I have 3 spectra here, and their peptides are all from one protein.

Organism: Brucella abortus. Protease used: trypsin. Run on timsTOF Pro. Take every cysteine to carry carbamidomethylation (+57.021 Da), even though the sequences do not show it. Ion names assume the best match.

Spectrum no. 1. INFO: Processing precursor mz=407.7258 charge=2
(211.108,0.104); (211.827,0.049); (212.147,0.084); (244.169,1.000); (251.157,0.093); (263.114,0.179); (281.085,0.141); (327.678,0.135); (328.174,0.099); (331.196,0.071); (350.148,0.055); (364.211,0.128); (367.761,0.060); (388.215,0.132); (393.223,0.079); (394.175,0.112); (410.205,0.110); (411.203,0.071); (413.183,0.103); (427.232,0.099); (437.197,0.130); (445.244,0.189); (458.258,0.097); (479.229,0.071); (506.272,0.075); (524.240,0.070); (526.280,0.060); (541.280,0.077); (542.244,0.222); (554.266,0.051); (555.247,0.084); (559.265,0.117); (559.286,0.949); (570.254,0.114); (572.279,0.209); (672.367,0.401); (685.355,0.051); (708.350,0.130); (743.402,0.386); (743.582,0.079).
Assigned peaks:
| m/z | ion |
|---|---|
| 244.169 | y2 |
| 327.678 | y7-18^2+ |
| 328.174 | y7-17^2+ |
| 331.196 | y3 |
| 388.215 | y4 |
| 410.205 | b5-17 |
| 427.232 | b5 |
| 445.244 | y5 |
| 541.280 | y6-18 |
| 554.266 | b7-17 |
| 559.286 | y6 |
| 672.367 | y7 |
| 743.402 | y8 |
Candidate sequences: {"AALNGGSPK": 0.99}

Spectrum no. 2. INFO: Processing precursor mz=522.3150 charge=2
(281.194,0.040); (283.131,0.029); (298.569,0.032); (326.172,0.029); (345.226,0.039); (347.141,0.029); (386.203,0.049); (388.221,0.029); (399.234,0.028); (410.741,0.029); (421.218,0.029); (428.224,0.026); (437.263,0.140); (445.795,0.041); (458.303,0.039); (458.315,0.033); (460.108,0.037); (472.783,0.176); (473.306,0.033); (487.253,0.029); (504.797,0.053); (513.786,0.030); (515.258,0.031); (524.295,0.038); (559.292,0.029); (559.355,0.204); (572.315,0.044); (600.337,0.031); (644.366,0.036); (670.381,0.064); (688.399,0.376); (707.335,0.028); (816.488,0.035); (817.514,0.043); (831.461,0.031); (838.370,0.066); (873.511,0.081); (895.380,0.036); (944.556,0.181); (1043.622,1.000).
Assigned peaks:
| m/z | ion |
|---|---|
| 345.226 | y3 |
| 386.203 | int. AGKE |
| 437.263 | y8^2+ |
| 458.303 | y4 |
| 472.783 | y9^2+ |
| 559.355 | y5 |
| 670.381 | y6-18 |
| 688.399 | y6 |
| 816.488 | y7 |
| 873.511 | y8 |
| 944.556 | y9 |
| 1043.622 | precursor |
Candidate sequences: {"VAGKETLVAR": 0.99}

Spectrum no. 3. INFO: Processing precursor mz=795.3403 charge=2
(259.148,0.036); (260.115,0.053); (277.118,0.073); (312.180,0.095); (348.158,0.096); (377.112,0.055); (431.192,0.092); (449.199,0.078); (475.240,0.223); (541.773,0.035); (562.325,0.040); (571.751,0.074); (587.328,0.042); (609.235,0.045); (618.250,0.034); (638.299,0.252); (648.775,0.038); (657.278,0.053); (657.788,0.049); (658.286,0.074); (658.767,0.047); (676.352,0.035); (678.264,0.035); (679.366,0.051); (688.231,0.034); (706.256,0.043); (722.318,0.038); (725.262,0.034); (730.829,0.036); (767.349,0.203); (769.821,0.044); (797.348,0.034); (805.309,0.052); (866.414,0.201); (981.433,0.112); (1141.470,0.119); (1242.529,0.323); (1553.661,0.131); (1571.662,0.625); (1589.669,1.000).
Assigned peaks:
| m/z | ion |
|---|---|
| 277.118 | b2 |
| 312.180 | y2 |
| 348.158 | b3 |
| 377.112 | int. TCD |
| 431.192 | b4-18 |
| 449.199 | b4 |
| 475.240 | y3 |
| 609.235 | b5 |
| 638.299 | y4 |
| 648.775 | y10-17^2+ |
| 657.278 | y10^2+ |
| 706.256 | b6-18 |
| 730.829 | y11^2+ |
| 767.349 | y5 |
| 805.309 | b7-18 |
| 866.414 | y6 |
| 981.433 | y7 |
| 1141.470 | y8 |
| 1242.529 | y9 |
| 1589.669 | precursor |
Candidate sequences: {"EFATCDVEYYHR": 0.99}

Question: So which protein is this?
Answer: Leucine--tRNA ligase (leuS, Q57B80).

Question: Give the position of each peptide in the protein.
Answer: EFATCDVEYYHR (125-136), VAGKETLVAR (793-802), AALNGGSPK (855-863).

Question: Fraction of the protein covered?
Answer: 31 of 877 residues covered (4%).